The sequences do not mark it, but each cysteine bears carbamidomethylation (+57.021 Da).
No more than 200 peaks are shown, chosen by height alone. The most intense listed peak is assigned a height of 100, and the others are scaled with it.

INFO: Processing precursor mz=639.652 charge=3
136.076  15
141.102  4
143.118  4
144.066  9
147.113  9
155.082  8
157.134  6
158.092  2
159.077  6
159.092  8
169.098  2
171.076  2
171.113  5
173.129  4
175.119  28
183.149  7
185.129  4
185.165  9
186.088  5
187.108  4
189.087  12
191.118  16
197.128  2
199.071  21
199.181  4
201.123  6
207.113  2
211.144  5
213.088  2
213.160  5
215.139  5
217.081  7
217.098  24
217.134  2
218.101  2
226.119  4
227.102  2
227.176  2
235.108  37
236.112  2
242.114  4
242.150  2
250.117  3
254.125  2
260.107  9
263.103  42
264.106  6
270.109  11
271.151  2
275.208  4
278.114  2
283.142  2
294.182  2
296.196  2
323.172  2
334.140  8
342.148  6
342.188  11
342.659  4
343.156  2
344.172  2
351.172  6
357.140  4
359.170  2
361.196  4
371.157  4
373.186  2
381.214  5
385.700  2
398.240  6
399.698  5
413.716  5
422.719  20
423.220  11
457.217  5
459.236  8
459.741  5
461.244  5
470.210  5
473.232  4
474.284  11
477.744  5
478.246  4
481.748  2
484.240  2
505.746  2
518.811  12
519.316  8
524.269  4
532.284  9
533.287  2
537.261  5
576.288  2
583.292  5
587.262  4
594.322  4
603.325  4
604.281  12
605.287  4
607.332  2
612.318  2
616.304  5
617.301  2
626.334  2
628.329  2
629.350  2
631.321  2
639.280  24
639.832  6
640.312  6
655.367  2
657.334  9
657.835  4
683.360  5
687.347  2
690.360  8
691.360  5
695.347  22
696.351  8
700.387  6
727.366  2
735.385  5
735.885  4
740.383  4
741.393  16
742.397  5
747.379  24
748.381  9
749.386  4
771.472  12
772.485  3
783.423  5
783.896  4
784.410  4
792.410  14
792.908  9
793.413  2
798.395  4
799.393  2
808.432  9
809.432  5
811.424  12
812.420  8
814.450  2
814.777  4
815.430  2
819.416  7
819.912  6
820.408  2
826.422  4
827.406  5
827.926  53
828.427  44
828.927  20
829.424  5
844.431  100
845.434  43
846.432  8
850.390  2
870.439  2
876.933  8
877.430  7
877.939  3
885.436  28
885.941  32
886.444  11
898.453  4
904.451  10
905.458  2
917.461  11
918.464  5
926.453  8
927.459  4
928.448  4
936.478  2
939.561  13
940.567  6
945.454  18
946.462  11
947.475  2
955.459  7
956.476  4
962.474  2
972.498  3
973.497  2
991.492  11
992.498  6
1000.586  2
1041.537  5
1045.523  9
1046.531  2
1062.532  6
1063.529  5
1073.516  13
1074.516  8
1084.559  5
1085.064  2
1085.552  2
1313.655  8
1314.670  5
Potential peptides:
  FDANRPPFQPGSELWR - firm, 99%
Elemental formula: C88H125N25O24
Calculated mass: 1915.9329 Da
Matched intensity: 61%
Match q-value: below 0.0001
Protein match: FAD-binding domain protein (MXAN_4302, Q1D4E6)
Taxon: Myxococcus xanthus
Observed mass: 1915.934 Da
Residues the ladder does not order: none
Fragment assignments: y7 at 844.43 | y14(2+) at 827.93 | y14(2+) 13C at 828.43 | y7 13C at 845.43 | b2 at 263.10 | a2 at 235.11 | y15(2+) 13C at 885.94 | y1 at 175.12 | y15(2+) at 885.44 | y6 at 747.38 | internal SE-H2O at 199.07 | y7(2+) at 422.72 | y14(2+) 13C2 at 828.93 | b8 at 945.45 | y13(2+) at 792.41 | b9 at 1073.52 | b5 at 604.28 | internal SE-CO at 189.09 | y3 at 474.28 | a8 at 917.46 | internal ANR at 342.19 | b8 13C at 946.46 | y7(2+) 13C at 423.22 | y15(2+) 13C2 at 886.44 | a9 at 1045.52 | y11(2+) at 657.33 | y13(2+) 13C at 792.91 | y6 13C at 748.38 | y7 13C2 at 846.43 | y11 at 1313.66 | b3 at 334.14 | y15-NH3(2+) at 876.93 | imm. W at 159.09 | y5 at 690.36 | b9 13C at 1074.52 | internal PG at 155.08 | y8-NH3 at 955.46 | y14-NH3(2+) at 819.42 | internal SE at 217.08 | y15-NH3(2+) 13C at 877.43 | b6(2+) at 351.17 | b2 13C at 264.11 | y14-NH3(2+) 13C at 819.91 | y7-NH3 at 827.41 | internal AN at 186.09 | y7-H2O(2+) at 413.72 | internal DANR at 457.22 | a8 13C at 918.46 | y5 13C at 691.36 | y14(2+) 13C3 at 829.42 | b9(2+) at 537.26 | y11 13C at 1314.67 | b7(2+) at 399.70 | y12(2+) at 735.39 | y8-H2O(2+) at 477.74 | y13-NH3(2+) at 783.90 | y12(2+) 13C at 735.89 | internal QP at 226.12 | internal PGSE at 371.16 | y4 at 603.33 | y2 at 361.20 | b7 at 798.40 | internal PGS at 242.11 | b5 13C at 605.29 | b8(2+) at 473.23 | y11(2+) 13C at 657.84 | y6 13C2 at 749.39 | b6-NH3(2+) at 342.66 | b5-NH3 at 587.26 | y7-H2O at 826.42 | y8-H2O(2+) 13C at 478.25 | y8 at 972.50 | y15-NH3(2+) 13C2 at 877.94 | a9 13C at 1046.53 | a2 13C at 236.11 | y1-NH3 at 158.09 | a5 at 576.29 | y2-NH3 at 344.17 | internal PGSEL at 484.24 | internal NR at 271.15 | internal PFQ at 373.19 | y8 13C at 973.50 | y14-NH3(2+) 13C2 at 820.41 | b7 13C at 799.39 | internal QPG at 283.14 | y13(2+) 13C2 at 793.41

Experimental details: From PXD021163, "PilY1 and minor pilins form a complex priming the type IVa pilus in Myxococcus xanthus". Organism(s): Myxococcus xanthus DK 1622. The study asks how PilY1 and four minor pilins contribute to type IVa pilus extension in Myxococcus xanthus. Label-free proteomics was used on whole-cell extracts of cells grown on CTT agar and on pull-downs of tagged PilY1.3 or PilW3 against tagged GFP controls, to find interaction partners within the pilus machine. Experimental condition: strain: DK1622 derivative. Proteins were cut into peptides with trypsin. Spectra were acquired on Q Exactive.